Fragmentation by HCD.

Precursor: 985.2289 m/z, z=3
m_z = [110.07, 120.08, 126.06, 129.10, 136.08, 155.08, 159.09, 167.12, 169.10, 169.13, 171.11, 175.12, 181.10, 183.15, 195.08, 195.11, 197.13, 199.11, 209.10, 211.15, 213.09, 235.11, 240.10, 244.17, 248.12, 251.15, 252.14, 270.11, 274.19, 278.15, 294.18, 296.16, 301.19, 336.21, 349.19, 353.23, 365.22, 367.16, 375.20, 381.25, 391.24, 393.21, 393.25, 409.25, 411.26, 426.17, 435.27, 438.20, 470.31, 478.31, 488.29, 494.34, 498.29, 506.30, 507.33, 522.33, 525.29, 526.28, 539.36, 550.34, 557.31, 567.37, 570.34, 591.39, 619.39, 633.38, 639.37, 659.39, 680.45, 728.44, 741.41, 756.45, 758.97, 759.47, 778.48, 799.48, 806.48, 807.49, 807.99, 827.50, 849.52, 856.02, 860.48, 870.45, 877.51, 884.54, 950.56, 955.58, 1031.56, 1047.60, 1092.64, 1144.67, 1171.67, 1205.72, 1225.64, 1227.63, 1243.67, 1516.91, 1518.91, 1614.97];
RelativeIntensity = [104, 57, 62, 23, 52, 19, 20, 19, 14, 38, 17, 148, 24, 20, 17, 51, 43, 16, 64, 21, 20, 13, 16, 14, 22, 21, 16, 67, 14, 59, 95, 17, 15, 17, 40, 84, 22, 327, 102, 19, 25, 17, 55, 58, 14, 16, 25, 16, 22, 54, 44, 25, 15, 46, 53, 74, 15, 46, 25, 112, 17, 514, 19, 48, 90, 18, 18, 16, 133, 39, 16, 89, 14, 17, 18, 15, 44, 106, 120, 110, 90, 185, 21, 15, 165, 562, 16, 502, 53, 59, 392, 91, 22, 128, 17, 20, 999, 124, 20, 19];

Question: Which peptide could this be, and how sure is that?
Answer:
1. PVRPWGLAPPGDPPPTLLHAGFLPPVVR, very high

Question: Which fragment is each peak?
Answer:
immonium H: 110.07
immonium F: 120.08
PG internal: 155.08
immonium W: 159.09
PP-CO internal: 167.12
AP internal: 169.10
a2: 169.13
GL internal: 171.11
y1: 175.12
PT-H2O internal: 181.10
LP-CO internal: 183.15
PP internal: 195.11
b2: 197.13
PT internal: 199.11
HA internal: 209.10
LP internal: 211.15
DP internal: 213.09
LH internal: 251.15
PPG internal: 252.14
PGD internal: 270.11
y2: 274.19
PPT-H2O internal: 278.15
PPV internal: 294.18
PPT internal: 296.16
b3-NH3: 336.21
b3: 353.23
PPGD internal: 367.16
PPVV internal: 393.25
PPTL internal: 409.25
LLHA internal: 435.27
y4: 470.31
PPPTL internal: 506.30
PPTLL internal: 522.33
PWGLA internal: 525.29
y5-NH3: 550.34
y5: 567.37
PPPTLL internal: 619.39
PTLLHA internal: 633.38
PPTLLH internal: 659.39
y6: 680.45
a7: 778.48
b7: 806.48
y15++: 807.49
y15++ M+1: 807.99
a8: 849.52
y16++: 856.02
b8-NH3: 860.48
b8: 877.51
y8: 884.54
y9: 955.58
y10: 1092.64
y11: 1205.72
b12: 1243.67
y14: 1516.91

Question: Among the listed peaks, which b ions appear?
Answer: b2, b3, b7, b8 and b12.

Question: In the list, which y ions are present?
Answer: y1, y2, y4, y5, y6, y8, y9, y10, y11, y14, y15 and y16.